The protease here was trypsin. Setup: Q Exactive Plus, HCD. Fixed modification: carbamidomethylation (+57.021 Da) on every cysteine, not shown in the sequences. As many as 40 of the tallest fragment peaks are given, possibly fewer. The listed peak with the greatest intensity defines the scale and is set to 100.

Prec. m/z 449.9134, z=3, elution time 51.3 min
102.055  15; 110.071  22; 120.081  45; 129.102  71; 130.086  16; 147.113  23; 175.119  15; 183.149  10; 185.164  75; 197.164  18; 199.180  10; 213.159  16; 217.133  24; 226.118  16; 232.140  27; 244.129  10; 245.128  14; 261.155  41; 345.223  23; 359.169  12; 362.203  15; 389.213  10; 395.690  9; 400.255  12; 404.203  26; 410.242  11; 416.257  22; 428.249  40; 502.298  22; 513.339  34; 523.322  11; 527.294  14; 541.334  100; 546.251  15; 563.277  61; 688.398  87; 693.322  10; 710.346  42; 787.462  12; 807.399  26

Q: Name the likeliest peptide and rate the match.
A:
1. KVAEIPFNSTNK (99%)

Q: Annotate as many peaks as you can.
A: 147.113 is y1, 261.155 is y2, 362.203 is y3, 563.277 is y5, 710.346 is y6, 807.399 is y7, 404.203 is y7++, 428.249 is b4, 541.334 is b5, 129.102 is y1-H2O, 130.086 is y1-NH3, 244.129 is y2-NH3, 546.251 is y5-NH3, 693.322 is y6-NH3, 395.690 is y7-NH3++, 410.242 is b4-H2O, 523.322 is b5-H2O, 400.255 is a4, 513.339 is a5, 217.133 is internal-PF-CO, 245.128 is internal-PF, 359.169 is internal-PFN, 102.055 is E immonium, 120.081 is F immonium

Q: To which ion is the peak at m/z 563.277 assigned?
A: At m/z 563.277: y5, corresponding to the last 5 residues (NSTNK), charge 1+.

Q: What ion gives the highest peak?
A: m/z: 541.334 | Ion: b5 | Description: the first 5 residues (KVAEI), charge 1+

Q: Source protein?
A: Sodium/potassium-transporting ATPase subunit alpha-2 (Atp1a2, Q6PIE5), residues 474 to 485; the same sequence is also encoded elsewhere (other genes: 3).

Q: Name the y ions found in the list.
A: y1, y2, y3, y5, y6 and y7.